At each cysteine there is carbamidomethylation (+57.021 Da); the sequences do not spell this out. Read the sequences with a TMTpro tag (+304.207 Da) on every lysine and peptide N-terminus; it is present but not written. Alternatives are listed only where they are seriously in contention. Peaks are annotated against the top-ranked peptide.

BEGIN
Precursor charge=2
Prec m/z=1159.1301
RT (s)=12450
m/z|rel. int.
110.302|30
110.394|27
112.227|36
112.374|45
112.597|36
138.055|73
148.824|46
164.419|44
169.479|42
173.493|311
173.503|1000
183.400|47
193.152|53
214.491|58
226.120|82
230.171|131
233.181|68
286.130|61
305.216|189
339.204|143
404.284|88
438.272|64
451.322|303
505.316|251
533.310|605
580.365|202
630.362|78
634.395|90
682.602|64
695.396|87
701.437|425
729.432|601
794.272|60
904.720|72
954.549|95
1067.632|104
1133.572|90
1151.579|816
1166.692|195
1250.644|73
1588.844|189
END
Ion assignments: {"226.12": "int PQ", "305.22": "cleaved tag", "339.20": "int PQL", "438.27": "int VPQL", "451.32": "y(1)+", "505.32": "a(2)+", "533.31": "b(2)+", "580.37": "y(2)+", "630.36": "b(3)+", "634.40": "int PVPQLV", "695.40": "y(3)+", "701.44": "a(4)+", "729.43": "b(4)+", "954.55": "b(6)+", "1067.63": "b(7)+", "1133.57": "y(7)-H2O+", "1151.58": "y(7)+", "1166.69": "b(8)+", "1250.64": "y(8)+", "1588.84": "y(11)+"}
Suggested sequence: PMPVPQLVPETEDEK [firm, 99%]
Elemental formula: C91[13C]14H171N19[15N]4O32S | Calculated monoisotopic mass: 2316.2532 Da | Precursor error: -3.3 ppm | Share of listed intensity explained: 66% | Cleavages seen: 9 of 14 | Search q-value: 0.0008 | Species: Mus musculus | Measured neutral mass: 2316.246 Da

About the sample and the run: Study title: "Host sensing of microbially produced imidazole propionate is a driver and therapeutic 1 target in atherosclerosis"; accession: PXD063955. The specimen is from Mus musculus. Peptides were generated by digestion with trypsin. Spectra from Orbitrap Fusion, fragmentation method HCD.